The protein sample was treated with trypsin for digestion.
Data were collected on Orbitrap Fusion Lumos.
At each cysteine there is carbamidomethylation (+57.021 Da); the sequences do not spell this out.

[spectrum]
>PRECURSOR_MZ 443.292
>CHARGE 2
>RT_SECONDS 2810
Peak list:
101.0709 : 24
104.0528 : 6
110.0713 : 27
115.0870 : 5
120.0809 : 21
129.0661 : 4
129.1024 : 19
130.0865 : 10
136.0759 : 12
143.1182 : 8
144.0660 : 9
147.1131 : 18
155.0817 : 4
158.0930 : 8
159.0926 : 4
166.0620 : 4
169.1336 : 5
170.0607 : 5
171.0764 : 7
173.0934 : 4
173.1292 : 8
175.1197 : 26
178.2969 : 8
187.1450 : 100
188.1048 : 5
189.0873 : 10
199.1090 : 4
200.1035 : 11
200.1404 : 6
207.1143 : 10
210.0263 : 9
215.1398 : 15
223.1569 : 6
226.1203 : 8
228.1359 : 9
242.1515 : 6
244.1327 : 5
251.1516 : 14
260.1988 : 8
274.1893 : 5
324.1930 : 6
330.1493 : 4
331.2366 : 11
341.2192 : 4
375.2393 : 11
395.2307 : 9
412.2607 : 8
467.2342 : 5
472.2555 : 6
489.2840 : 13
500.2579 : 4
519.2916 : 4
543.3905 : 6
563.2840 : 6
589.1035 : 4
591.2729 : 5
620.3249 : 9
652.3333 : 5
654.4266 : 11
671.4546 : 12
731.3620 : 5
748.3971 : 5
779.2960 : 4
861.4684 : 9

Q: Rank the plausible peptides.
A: TIQVIALK
Confidence in the match: 98%

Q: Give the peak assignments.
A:
  187.1450 a2
  101.0709 immonium Q
  129.1024 y1-H2O
  147.1131 y1
  215.1398 b2
  671.4546 y6
  331.2366 y3
  654.4266 y6-NH3
  130.0865 y1-NH3
  260.1988 y2
  412.2607 internal QVIA
  543.3905 y5
  341.2192 internal IQV

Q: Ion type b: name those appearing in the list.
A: b2.

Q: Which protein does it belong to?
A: Fibronectin (FN1, A0A6J2CJR6), residues 2062 to 2069.